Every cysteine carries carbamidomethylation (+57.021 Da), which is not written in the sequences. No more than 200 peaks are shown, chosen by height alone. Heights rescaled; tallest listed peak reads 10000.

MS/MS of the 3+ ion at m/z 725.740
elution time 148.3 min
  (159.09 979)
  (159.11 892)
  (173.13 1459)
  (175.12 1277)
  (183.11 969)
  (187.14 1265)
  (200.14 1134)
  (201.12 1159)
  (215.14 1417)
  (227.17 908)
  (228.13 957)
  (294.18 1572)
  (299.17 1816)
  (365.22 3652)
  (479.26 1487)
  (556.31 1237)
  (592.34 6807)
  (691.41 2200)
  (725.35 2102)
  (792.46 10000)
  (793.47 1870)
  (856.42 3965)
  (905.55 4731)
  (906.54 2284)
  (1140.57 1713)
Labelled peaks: 294.18 [y2 +FK], 365.22 [y3 +A], 183.11 [y3²⁺], 479.26 [y4 +N], 592.34 [y5 +L], 691.41 [y6 +V], 792.46 [y7 +T], 905.55 [y8 +L], 299.17 [b3 +IGQ], 556.31 [b6 +TGV], 856.42 [b9 +ADN], 173.13 [internal-SL-CO], 187.14 [internal-LT-CO], 200.14 [internal-NL-CO], 201.12 [internal-SL], 215.14 [internal-LT], 228.13 [internal-NL], 793.47 [y7 isotope], 906.54 [y8 isotope]
Shortlist:
* IGQTGVADNLTSLLTVLNAFK, 99%
Mods: none
Theoretical neutral mass: 2174.1947 Da
Intensity explained: 86%

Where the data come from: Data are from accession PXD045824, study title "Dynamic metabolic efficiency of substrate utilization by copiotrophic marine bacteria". Species listed for the study: Alteromonas macleodii and Ruegeria pomeroyi DSS-3. Sample details: strain: DSS-3; material: cells; medium: acetate. The peptides result from digestion with trypsin. Recorded on Orbitrap Fusion.